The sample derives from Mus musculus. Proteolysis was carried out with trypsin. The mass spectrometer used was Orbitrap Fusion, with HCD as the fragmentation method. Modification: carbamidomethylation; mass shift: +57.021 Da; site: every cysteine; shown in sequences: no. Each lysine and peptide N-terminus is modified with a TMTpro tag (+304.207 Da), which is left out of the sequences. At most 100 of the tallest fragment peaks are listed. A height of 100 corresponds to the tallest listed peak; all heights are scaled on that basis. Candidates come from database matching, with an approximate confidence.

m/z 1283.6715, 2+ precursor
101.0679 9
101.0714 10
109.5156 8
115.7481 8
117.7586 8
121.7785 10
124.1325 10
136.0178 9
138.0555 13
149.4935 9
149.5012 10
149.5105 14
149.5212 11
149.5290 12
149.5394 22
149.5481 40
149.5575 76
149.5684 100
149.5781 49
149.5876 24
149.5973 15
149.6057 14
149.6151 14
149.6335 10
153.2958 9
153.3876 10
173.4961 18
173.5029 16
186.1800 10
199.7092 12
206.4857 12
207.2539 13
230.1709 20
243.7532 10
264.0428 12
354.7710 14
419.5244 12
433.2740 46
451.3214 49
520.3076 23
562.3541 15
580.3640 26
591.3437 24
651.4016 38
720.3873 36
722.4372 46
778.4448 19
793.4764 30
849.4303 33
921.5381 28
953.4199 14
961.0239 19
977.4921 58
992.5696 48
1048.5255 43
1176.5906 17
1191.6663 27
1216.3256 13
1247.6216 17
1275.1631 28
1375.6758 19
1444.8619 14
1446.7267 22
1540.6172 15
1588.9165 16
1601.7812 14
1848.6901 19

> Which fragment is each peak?
y1+ = 451.3214 | y2+ = 580.3640 | y3+ = 651.4016 | y4+ = 722.4372 | y5+ = 793.4764 | y6+ = 921.5381 | y7+ = 992.5696 | y9+ = 1191.6663 | b1+ = 433.2740 | b2+ = 520.3076 | b3+ = 591.3437 | b4+ = 720.3873 | b5+ = 849.4303 | b6+ = 977.4921 | b7+ = 1048.5255 | b8+ = 1176.5906 | b9+ = 1247.6216 | b10+ = 1375.6758 | b11+ = 1446.7267 | y2-H2O+ = 562.3541 | precursor-NH3++ = 1275.1631 | Q immonium = 101.0714

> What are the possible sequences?
#1 QSAEEQAQAQAQAQAAAEK, probability 99%

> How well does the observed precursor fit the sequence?
The calculated m/z equals 1283.6713; accordingly, the error equals +0.2 ppm.

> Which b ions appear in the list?
b1, b2, b3, b4, b5, b6, b7, b8, b9, b10 and b11.